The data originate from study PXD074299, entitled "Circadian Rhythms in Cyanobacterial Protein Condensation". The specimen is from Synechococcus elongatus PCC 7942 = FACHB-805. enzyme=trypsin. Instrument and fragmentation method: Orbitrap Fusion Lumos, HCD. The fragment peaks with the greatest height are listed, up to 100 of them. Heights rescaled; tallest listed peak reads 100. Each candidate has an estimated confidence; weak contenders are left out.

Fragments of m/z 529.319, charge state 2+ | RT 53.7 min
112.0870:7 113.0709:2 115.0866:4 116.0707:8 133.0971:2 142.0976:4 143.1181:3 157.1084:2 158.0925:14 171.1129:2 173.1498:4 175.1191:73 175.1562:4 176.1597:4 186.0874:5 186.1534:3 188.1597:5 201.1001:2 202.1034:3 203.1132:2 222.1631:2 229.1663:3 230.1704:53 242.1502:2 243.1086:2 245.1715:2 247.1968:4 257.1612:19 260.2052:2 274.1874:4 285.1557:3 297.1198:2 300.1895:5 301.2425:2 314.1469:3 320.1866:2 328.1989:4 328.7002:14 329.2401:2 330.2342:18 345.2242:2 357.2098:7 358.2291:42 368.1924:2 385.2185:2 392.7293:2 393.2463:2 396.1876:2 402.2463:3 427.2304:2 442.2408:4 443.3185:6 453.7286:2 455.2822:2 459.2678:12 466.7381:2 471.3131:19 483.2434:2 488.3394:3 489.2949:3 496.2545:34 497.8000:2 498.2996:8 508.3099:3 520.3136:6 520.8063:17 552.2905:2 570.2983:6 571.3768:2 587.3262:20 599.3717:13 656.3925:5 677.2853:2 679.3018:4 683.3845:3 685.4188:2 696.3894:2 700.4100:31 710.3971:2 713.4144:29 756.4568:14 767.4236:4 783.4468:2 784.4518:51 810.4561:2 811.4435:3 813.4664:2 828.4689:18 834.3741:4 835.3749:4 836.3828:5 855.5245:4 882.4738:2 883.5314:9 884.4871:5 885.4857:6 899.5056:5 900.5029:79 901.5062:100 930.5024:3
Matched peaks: 112.09 = immonium R-NH3; 143.12 = internal-AV-CO; 157.11 = y1-H2O; 158.09 = y1-NH3; 171.11 = internal-AV; 175.12 = y1; 186.09 = internal-QG; 230.17 = whole tag; 242.15 = internal-IQ; 243.11 = internal-QGG; 257.16 = y2-NH3; 274.19 = y2; 285.16 = internal-GGAV; 314.15 = internal-QGGA; 328.20 = y3-NH3; 330.23 = a1; 345.22 = y3; 358.23 = b1; 385.22 = y4-NH3; 402.25 = y4; 442.24 = y5-NH3; 443.32 = a2; 459.27 = y5; 471.31 = b2; 520.31 = precursor-H2O++; 520.81 = precursor-NH3++; 570.30 = y6-NH3; 571.38 = a3; 587.33 = y6; 599.37 = b3; 656.39 = b4; 683.38 = y7-NH3; 685.42 = a5; 696.39 = b5-NH3; 700.41 = y7; 713.41 = b5; 756.46 = a6; 767.42 = b6-NH3; 784.45 = b6
Match: (+229.16)-QIQGGAVR
How sure: very high, 99%
Modifications: a TMT 6/10/11-plex tag on the N-terminus
Backbone bonds with an ion: 7 of 7
Organism: Synechococcus elongatus
Order not fixed by the main ion series: none